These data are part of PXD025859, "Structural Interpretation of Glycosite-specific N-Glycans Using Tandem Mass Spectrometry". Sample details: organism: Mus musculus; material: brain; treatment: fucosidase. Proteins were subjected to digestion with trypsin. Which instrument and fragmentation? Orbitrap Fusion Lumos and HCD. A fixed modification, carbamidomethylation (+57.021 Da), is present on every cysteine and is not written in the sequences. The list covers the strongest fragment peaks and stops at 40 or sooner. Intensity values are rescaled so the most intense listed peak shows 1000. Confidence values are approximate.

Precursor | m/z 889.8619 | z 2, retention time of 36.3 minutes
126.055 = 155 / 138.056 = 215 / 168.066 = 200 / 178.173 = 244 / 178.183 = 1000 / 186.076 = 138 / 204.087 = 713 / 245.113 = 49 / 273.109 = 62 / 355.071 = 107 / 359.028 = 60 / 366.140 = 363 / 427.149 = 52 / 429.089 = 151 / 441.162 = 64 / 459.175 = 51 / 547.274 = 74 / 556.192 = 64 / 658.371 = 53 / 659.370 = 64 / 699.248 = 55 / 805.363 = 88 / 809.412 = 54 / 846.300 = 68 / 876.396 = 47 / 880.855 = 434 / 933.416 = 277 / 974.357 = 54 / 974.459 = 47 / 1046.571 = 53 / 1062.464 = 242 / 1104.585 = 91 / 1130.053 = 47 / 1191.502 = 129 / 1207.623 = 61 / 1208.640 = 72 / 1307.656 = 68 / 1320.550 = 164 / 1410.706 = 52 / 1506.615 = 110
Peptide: E(+14.02)EGEEEEGAEEEEAAK (weak, 50%) / EE(+14.02)GEEEEGAEEEEAAK (very weak, 35%)
From protein: Neurofilament light polypeptide (Nefl, P08551) | Residues: 485-500 | Species: Mus musculus | Observed mass: 1777.709 Da
Identified fragments (top candidate): p-H2O^2 at 880.86 | y9 at 933.42 | y10 at 1062.46 | y12 at 1320.55 | y11 at 1191.50 | y14 at 1506.62 | y7 at 805.36 | y5 at 547.27 | b7 at 846.30 | b4-H2O at 441.16 | b2 at 273.11 | b6-H2O at 699.25 | b9 at 974.36 | b4 at 459.18 | a2 at 245.11 | y8 at 876.40